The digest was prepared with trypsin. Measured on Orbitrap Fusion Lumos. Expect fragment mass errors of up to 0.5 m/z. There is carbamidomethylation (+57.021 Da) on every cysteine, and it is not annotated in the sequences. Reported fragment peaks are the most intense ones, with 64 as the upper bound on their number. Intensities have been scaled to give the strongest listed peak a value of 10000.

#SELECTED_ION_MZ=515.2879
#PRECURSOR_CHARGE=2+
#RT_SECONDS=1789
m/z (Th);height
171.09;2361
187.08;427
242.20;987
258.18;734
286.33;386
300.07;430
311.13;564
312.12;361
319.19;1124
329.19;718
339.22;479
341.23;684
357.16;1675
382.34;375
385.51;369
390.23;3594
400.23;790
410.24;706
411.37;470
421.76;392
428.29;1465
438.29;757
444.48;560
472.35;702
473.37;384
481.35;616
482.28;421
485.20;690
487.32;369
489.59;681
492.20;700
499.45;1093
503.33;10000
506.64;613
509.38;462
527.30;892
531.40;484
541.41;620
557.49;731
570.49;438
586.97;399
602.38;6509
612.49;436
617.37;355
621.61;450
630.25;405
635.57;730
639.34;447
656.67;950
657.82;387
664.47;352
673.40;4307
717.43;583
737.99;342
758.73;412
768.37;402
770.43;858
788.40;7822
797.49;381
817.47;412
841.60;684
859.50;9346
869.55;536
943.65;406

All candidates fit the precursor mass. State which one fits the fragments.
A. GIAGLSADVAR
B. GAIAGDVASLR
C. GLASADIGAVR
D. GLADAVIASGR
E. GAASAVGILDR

GLADAVIASGR, option D. The b and y ions that match come to 7 for A, 4 for B, 8 for C, 12 for D and 0 for E.

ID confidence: 0.99
Ion assignments: 171.09 = b2, 242.20 = b3, 319.19 = y3, 329.19 = a4, 339.22 = b4-H2O, 357.16 = b4, 390.23 = y4, 400.23 = a5, 410.24 = b5-H2O, 428.29 = b5, 503.33 = y5, 509.38 = b6-H2O, 527.30 = b6, 602.38 = y6, 673.40 = y7, 770.43 = y8-H2O or a9, 788.40 = y8, 859.50 = y9